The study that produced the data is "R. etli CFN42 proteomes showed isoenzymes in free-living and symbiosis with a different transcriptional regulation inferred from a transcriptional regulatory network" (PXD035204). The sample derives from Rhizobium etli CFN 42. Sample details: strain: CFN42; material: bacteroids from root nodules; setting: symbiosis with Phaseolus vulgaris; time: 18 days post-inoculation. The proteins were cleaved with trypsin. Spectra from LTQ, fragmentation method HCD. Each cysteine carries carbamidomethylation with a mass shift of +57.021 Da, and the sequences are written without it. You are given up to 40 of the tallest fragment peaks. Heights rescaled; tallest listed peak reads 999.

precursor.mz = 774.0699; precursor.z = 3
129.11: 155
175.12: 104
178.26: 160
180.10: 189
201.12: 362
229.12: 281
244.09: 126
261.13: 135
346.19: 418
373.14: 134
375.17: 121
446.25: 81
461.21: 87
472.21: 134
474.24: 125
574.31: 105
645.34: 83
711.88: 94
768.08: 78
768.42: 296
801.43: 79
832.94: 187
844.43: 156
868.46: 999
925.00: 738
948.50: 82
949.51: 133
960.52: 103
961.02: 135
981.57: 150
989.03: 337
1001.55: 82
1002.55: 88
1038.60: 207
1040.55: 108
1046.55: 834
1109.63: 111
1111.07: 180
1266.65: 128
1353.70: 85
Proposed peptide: VEDGAIAEIRPEPVAGAAIDGGGR, almost certain, 99%
Molecular formula: C98H162N30O35
Mass error: +2.6 ppm
Matched intensity: 74%
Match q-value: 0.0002
Protein's organism: Rhizobium etli
Measured neutral mass: 2319.188 Da
Residues whose order the peaks leave open: P11-E12, P13-V14, A15-A17, A18-I19
Fragment ions: 175.12 (y1), 201.12 (a2), 229.12 (b2), 244.09 (DGA internal), 346.19 (y4), 373.14 (EDGA internal), 461.21 (y5), 472.21 (b5), 645.34 (y7), 711.88 (y15^2+), 768.42 (y16^2+), 832.94 (y17^2+), 844.43 (y10), 868.46 (y18^2+), 925.00 (y19^2+), 960.52 (y20^2+), 961.02 (y20^2+ iso1), 989.03 (y21^2+), 1040.55 (y12), 1046.55 (y22^2+), 1111.07 (y23^2+), 1266.65 (y14)